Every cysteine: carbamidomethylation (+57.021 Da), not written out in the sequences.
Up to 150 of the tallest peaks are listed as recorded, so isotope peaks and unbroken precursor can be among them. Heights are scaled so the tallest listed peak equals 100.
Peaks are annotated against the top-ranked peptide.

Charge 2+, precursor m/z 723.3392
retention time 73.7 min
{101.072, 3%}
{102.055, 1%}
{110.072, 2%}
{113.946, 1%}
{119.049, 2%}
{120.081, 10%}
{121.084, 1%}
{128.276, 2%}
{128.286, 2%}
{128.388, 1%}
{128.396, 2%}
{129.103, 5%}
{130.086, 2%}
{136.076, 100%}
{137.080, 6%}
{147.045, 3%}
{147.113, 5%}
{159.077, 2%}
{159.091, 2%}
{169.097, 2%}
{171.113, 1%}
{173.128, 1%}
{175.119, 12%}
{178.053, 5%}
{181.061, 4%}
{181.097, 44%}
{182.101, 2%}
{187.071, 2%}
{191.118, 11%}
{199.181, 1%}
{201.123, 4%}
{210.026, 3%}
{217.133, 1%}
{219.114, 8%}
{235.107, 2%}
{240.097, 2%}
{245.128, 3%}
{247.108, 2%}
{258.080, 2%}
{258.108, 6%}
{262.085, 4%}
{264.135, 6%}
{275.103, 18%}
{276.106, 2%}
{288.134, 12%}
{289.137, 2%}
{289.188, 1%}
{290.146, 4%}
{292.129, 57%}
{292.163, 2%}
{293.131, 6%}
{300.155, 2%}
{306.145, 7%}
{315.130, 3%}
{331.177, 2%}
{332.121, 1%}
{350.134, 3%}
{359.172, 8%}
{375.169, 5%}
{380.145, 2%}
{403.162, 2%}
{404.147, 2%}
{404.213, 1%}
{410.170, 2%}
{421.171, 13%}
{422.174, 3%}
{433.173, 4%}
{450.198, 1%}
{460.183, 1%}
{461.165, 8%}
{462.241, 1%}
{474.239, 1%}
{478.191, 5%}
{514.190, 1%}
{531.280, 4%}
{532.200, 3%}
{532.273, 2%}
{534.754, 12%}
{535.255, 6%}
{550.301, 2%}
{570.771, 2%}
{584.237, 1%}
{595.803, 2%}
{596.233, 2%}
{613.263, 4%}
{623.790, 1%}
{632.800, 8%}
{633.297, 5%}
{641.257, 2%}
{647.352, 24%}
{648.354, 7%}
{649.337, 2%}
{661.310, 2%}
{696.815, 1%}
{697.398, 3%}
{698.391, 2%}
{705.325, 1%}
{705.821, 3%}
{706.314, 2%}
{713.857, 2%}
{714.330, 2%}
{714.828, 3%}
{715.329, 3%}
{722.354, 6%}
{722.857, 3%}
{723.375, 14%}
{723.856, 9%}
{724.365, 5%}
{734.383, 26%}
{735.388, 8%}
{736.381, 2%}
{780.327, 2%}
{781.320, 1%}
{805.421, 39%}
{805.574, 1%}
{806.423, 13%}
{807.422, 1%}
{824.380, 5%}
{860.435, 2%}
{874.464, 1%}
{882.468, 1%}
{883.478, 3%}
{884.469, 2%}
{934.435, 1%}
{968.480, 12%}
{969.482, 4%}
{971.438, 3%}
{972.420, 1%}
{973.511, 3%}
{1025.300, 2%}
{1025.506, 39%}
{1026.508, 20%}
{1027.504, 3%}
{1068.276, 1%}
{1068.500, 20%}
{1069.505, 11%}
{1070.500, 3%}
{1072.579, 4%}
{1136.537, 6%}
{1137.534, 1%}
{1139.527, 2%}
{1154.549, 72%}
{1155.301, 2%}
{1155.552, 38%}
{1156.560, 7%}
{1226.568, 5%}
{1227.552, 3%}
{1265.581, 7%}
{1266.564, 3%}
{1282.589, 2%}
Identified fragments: 175.119 (y1 +R) | 290.146 (y2 +D) | 550.301 (y4 +FL) | 647.352 (y5 +P) | 734.383 (y6 +S) | 805.421 (y7 +A) | 968.480 (y8 +Y) | 1025.506 (y9 +G) | 1154.549 (y10 +E) | 292.129 (b2 +YQ) | 421.171 (b3 +E) | 478.191 (b4 +G) | 641.257 (b5 +Y) | 1136.537 (y10-H2O) | 1265.581 (y11-NH3) | 632.800 (y11-H2O 2+) | 275.103 (b2-NH3) | 403.162 (b3-H2O) | 404.147 (b3-NH3) | 460.183 (b4-H2O) | 461.165 (b4-NH3) | 781.320 (b7-H2O) | 264.135 (a2) | 450.198 (a4) | 613.263 (a5) | 714.330 (p-H2O 2+) | 714.828 (p-NH3 2+) | 159.077 (int. AS) | 187.071 (int. EG) | 217.133 (int. PF-CO) | 235.107 (int. YA) | 240.097 (int. QE-H2O) | 245.128 (int. PF) | 258.108 (int. QE) | 315.130 (int. QEG) | 332.121 (int. EGY-H2O) | 350.134 (int. EGY) | 101.072 (imm. Q) | 102.055 (imm. E) | 120.081 (imm. F) | 136.076 (imm. Y) | 121.084 (imm. F isotope) | 137.080 (imm. Y isotope) | 276.106 (b2-NH3 isotope) | 293.131 (b2 isotope) | 422.174 (b3 isotope) | 633.297 (y11-H2O 2+ isotope) | 648.354 (y5 isotope) | 715.329 (p-NH3 2+ isotope) | 735.388 (y6 isotope) | 806.423 (y7 isotope) | 807.422 (y7 2nd isotope) | 969.482 (y8 isotope) | 1026.508 (y9 isotope) | 1027.504 (y9 2nd isotope) | 1137.534 (y10-H2O isotope) | 1155.552 (y10 isotope) | 1156.560 (y10 2nd isotope)
Top hit: YQEGYASPFLDR, secure
PTMs: none
Monoisotopic mass: 1444.6623 Da
Matched intensity: 64%
Backbone bonds with an ion: 9 of 11
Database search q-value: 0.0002
Protein match: long-chain-fatty-acid--CoA ligase (WBGene00281865, A0A8R1UY17)
Organism: Pristionchus pacificus
Stretches of unproven order: Y1-Q2, F9-L10

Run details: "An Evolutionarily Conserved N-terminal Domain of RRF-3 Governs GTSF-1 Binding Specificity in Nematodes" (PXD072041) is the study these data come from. Species in the dataset: Caenorhabditis briggsae and Pristionchus pacificus. The sample: material: whole animals (gravid adults); genotype: wild type; treatment: IgG control (rabbit IgG); time: adult; extract: immunoprecipitation. Protease: trypsin. Recorded with HCD fragmentation (instrument: Q Exactive Plus).